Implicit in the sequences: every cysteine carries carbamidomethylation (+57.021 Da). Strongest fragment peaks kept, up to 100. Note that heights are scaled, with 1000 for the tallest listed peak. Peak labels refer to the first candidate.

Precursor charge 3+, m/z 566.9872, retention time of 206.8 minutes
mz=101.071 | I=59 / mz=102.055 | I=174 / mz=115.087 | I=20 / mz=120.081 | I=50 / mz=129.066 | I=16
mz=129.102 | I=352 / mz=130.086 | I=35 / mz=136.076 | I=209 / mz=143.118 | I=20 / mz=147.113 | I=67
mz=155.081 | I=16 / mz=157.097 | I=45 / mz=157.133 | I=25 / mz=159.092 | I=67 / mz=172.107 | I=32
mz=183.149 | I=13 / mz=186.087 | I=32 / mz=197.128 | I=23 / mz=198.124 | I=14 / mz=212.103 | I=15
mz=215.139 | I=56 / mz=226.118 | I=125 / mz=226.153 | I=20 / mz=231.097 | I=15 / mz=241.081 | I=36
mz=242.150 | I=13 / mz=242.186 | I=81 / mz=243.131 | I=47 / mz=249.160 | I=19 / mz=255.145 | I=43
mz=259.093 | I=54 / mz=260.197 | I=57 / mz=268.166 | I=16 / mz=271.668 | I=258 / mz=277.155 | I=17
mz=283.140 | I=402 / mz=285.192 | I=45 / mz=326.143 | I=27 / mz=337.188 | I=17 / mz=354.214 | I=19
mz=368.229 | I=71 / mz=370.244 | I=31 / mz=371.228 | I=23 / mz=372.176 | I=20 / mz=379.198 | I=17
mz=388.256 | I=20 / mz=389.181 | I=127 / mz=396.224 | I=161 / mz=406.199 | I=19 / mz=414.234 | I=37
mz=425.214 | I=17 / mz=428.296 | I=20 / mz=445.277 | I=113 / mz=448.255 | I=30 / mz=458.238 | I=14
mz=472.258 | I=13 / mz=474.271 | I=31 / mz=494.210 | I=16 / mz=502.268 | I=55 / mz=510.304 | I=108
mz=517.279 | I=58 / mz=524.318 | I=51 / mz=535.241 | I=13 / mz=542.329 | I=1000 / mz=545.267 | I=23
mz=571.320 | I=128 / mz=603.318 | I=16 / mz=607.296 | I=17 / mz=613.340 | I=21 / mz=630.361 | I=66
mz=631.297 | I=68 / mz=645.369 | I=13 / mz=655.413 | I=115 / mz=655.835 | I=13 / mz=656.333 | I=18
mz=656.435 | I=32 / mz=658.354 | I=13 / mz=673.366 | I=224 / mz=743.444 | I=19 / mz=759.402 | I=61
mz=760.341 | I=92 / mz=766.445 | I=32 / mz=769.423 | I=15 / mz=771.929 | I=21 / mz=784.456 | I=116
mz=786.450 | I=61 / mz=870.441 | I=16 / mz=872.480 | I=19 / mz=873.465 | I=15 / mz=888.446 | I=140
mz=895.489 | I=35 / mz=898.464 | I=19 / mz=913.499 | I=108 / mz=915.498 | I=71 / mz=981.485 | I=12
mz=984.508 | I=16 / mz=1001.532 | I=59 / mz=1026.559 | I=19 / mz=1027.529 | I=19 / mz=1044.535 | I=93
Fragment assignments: 101.071 [Q immonium], 102.055 [E immonium], 129.102 [a1], 130.086 [y1-NH3], 136.076 [Y immonium], 147.113 [y1], 155.081 [internal-PG], 157.097 [b1], 186.087 [internal-GQ], 198.124 [internal-PQ-CO], 226.118 [internal-PQ], 226.153 [internal-KP], 231.097 [internal-EE-CO], 241.081 [internal-EE-H2O], 242.150 [internal-QL], 242.186 [y2-H2O], 249.160 [internal-YL-CO], 259.093 [internal-EE], 260.197 [y2], 268.166 [b2-NH3], 271.668 [y5^2+], 277.155 [internal-YL], 283.140 [internal-PGQ], 285.192 [b2], 337.188 [b5^2+], 354.214 [internal-KPQ], 370.244 [y3-H2O], 371.228 [y3-NH3], 372.176 [internal-LEE], 388.256 [y3], 389.181 [internal-PQY], 396.224 [internal-LPGQ], 406.199 [internal-YLE], 445.277 [y4], 472.258 [y12^3+], 502.268 [internal-PQYL], 510.304 [b4], 517.279 [internal-KPQY], 535.241 [internal-YLEE], 542.329 [y5], 645.369 [a5], 655.413 [y6], 673.366 [b5], 766.445 [y7-H2O], 769.423 [b6-NH3], 771.929 [y13^2+], 784.456 [y7], 786.450 [b6], 895.489 [y8-H2O], 898.464 [b7-NH3], 913.499 [y8], 915.498 [b7], 1044.535 [b8]
Best hit: (carb)-LKPQYLEELPGQLK
Confidence: very high
Close rivals: none close
Mods: carbamylation on the N-terminus
Calculated monoisotopic mass: 1697.9352 Da
Source protein: Glutathione S-transferase Mu 3 (GSTM3, P21266)
Location: 127-140
Taxon: Homo sapiens

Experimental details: Organism of origin: Homo sapiens. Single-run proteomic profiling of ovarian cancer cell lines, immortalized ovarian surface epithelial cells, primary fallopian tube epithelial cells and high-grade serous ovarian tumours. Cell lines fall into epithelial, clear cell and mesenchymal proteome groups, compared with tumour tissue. Recorded for this sample: material: cell line; strain: SNU119. Proteolysis was carried out with trypsin. Dissociation method: HCD.